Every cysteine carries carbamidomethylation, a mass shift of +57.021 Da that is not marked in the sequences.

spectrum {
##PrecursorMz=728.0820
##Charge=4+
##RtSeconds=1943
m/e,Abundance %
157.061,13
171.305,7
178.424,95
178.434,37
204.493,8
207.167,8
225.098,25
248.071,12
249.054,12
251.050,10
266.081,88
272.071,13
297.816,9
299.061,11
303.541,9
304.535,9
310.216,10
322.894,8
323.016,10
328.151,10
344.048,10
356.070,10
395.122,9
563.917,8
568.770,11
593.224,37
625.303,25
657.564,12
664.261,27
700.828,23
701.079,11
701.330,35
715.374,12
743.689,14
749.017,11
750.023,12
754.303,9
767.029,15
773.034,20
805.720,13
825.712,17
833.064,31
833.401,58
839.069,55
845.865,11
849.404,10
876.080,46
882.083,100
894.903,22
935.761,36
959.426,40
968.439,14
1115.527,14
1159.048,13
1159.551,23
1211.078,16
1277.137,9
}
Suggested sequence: SHKSYSCQVTHEGSTVEKTVAPTECS
Match confidence: fairly high
Formula: C119H189N35O46S2 | Precursor mass error: +0.7 ppm | Protein match: Immunoglobulin lambda constant 3 (IGLC3, P0DOY3) | Protein's organism: Homo sapiens | Precursor neutral mass: 2908.299 Da
Assignments: 225.098 b2, 248.071 y2-H2O, 266.081 y2, 328.151 internal PTE, 395.122 y3, 563.917 b15(3+), 593.224 y5, 664.261 y6, 773.034 b21(3+), 839.069 b23(3+), 882.083 b24(3+), 894.903 b16(2+), 959.426 b17(2+), 1159.048 b21(2+), 1159.551 b21(2+) isotope

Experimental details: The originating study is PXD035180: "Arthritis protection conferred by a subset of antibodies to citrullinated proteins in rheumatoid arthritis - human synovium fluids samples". Source organism: Homo sapiens. Sample details: material: synovial fluid, immunoprecipitated; clinical group: rheumatoid arthritis. Proteolysis: trypsin. Setup: Orbitrap Fusion Lumos, HCD.